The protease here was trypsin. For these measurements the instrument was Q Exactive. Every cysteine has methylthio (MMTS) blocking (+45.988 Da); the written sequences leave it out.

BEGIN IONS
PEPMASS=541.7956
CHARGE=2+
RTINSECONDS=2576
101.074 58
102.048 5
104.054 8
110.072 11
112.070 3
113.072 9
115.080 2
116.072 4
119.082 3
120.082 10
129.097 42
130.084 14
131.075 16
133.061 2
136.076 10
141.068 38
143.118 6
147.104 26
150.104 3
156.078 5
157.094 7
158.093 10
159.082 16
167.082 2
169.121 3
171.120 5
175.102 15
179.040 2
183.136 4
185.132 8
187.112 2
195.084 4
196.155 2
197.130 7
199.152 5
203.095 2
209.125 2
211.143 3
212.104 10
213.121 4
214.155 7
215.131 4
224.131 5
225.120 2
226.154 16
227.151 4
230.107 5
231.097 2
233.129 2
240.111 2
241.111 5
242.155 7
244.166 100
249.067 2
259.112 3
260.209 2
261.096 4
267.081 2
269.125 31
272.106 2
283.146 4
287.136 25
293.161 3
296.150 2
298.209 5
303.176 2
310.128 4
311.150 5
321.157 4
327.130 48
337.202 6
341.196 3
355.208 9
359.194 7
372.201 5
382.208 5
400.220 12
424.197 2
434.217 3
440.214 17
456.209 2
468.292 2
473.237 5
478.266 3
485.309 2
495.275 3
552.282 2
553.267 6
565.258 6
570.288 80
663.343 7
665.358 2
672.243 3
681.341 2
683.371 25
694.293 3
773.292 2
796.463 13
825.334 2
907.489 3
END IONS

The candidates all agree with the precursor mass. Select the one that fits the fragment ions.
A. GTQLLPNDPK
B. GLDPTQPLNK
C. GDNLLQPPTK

Choice A (GTQLLPNDPK). A count of matched b and y ions gives 8 for A, 0 for B and 0 for C.

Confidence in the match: 99%
Peak labels:
141.068: b2-18
226.154: y2-18
244.166: y2
269.125: b3-18
287.136: b3
327.130: int(PND)
359.194: y3
382.208: b4-18
400.220: b4
440.214: int(LPND)
456.209: y4-17
473.237: y4
552.282: y5-18
553.267: y5-17
570.288: y5
665.358: y6-18
683.371: y6
796.463: y7
907.489: y8-17